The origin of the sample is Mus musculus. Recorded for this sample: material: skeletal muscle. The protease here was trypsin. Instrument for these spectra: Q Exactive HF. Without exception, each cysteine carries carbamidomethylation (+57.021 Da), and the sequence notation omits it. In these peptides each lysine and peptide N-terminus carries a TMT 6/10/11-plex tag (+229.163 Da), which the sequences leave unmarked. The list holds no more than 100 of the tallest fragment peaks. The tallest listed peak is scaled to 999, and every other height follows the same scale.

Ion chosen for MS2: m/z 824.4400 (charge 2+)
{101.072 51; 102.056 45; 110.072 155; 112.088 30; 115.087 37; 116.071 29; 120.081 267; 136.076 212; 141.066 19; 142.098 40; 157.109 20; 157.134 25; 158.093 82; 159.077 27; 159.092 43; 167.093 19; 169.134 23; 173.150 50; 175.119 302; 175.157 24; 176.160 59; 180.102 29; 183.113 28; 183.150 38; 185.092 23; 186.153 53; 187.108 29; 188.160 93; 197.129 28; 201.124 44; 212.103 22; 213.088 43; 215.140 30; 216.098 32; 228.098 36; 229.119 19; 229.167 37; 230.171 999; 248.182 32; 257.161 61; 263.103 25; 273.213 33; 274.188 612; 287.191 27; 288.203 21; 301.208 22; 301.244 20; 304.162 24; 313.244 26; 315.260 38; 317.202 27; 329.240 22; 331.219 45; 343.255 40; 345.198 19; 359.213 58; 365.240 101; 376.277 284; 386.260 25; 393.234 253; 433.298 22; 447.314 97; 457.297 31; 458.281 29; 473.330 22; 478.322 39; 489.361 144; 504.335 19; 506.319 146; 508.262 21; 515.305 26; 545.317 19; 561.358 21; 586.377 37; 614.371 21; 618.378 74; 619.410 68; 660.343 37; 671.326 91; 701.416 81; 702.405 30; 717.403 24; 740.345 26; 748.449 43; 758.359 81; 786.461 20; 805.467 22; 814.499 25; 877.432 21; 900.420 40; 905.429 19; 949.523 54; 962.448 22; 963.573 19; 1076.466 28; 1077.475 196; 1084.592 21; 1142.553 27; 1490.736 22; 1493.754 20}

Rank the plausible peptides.
YILEGSGYFDVR [99%]

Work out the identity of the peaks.
175.12: y1, 274.19: y2, 900.42: y8, 1142.55: y10, 393.23: b1, 506.32: b2, 748.45: b4, 805.47: b5, 949.52: b7, 157.11: y1-H2O, 158.09: y1-NH3, 257.16: y2-NH3, 365.24: a1, 478.32: a2, 102.06: E immonium, 112.09: R-NH3 immonium, 120.08: F immonium, 136.08: Y immonium, 230.17: tag ion

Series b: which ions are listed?
b1, b2, b4, b5 and b7.

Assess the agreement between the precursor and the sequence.
m/z calculated: 824.4326. Resulting error: +8.9 ppm.